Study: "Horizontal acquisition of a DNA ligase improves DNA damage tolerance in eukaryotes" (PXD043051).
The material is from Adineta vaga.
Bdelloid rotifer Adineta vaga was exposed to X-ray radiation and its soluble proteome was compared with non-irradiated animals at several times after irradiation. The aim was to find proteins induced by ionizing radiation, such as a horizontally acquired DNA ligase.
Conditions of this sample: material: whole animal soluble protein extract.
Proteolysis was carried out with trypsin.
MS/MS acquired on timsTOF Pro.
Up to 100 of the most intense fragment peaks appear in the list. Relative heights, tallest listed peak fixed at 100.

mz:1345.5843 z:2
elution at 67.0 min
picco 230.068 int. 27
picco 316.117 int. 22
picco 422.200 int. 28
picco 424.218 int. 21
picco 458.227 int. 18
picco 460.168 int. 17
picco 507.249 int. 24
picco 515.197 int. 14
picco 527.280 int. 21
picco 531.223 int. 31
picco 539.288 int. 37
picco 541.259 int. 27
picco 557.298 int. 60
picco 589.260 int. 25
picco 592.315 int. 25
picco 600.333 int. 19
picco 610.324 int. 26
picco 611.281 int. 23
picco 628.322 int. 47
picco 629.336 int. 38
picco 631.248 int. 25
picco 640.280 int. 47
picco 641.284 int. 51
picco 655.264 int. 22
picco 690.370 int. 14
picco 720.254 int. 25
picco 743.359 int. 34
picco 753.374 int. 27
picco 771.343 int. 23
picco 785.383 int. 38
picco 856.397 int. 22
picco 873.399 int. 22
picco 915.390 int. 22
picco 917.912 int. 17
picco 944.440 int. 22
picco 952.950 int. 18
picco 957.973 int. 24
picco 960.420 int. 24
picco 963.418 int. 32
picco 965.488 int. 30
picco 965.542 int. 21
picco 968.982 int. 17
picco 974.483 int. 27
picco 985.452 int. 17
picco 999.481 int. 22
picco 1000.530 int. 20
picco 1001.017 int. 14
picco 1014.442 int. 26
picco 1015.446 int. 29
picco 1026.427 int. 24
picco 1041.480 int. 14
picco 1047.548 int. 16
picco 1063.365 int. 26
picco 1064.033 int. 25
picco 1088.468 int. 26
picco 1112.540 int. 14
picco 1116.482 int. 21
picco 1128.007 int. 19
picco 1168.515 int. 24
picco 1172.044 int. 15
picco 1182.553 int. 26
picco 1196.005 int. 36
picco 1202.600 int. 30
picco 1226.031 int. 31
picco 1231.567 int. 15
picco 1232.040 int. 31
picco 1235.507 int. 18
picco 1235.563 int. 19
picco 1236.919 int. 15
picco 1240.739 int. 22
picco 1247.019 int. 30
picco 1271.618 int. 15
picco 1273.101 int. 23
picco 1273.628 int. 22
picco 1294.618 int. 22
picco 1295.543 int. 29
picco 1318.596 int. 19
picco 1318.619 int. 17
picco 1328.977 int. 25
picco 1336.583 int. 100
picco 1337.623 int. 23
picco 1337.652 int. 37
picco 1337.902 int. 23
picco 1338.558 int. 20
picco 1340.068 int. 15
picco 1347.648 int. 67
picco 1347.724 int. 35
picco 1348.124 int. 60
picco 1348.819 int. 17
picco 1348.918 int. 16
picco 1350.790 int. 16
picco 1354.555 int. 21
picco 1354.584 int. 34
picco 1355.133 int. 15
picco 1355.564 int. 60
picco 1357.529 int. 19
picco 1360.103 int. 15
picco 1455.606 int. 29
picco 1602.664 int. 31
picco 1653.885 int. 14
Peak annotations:
* 316.12 = ADE internal
* 458.23 = b5
* 539.29 = b6-H2O
* 557.30 = b6
* 600.33 = a7
* 610.32 = b7-H2O
* 628.32 = b7
* 640.28 = y5
* 743.36 = b8
* 753.37 = y6
* 1014.44 = y8
* 1015.45 = y8 iso1
* 1088.47 = b11
* 1196.01 = y21++
* 1235.56 = b12
* 1318.60 = b13-H2O
* 1336.58 = b13
* 1354.58 = y11
* 1455.61 = y12
* 1602.66 = y13
Likeliest peptide: TPTASVADESEFTPENTC[+57.0215]IFC[+57.0215]GEK (very likely)
Mods: carbamidomethylation on C18 and carbamidomethylation on C21
Molecular formula: C113H172N28O44S2
Calculated mass: 2689.1524 Da
Precursor mass error: +0.6 ppm
Bonds covered: 11 of 23
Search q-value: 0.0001
Neutral mass: 2689.154 Da